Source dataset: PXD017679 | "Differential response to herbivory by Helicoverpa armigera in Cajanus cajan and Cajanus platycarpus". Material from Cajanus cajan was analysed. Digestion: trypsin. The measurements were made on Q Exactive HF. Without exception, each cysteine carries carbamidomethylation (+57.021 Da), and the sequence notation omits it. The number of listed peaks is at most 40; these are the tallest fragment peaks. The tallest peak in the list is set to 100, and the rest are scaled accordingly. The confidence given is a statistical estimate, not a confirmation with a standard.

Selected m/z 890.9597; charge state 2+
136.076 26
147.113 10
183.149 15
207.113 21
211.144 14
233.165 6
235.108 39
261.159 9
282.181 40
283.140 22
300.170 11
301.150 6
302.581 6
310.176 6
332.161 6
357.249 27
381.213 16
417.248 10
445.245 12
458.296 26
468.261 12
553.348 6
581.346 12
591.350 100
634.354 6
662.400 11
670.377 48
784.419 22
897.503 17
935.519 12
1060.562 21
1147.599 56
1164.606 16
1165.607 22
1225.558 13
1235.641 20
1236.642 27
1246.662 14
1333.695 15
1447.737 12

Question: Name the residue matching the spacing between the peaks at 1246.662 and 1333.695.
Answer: The spacing comes out at 87.033. That corresponds to serine (S), residue mass 87.032.

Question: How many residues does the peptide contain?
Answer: The peptide has 16 residues.

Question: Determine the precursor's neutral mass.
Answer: Subtract 1.00728 from the m/z and multiply the result by 2: 1779.905 Da.

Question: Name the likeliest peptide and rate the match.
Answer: YAVNSVSYLNPDTPLK
ID confidence: confident
Not ruled out: none found

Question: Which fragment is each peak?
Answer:
mz,ion
136.076,imm(Y)
147.113,y1
183.149,internal-PL-28
207.113,a2
211.144,internal-PL
235.108,b2
283.140,internal-VNS-18
301.150,internal-VNS
357.249,y3
458.296,y4
670.377,y6
784.419,y7
897.503,y8
1060.562,y9
1147.599,y10
1246.662,y11
1333.695,y12
1447.737,y13

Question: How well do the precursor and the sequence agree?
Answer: m/z (calc) = 890.9594; error = +0.3 ppm.

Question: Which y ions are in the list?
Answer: y1, y3, y4, y6, y7, y8, y9, y10, y11, y12 and y13.

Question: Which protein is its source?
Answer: L-ascorbate oxidase isogeny (KK1_012976, A0A151THZ2), residues 367 to 382.

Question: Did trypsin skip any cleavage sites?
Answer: Zero missed sites.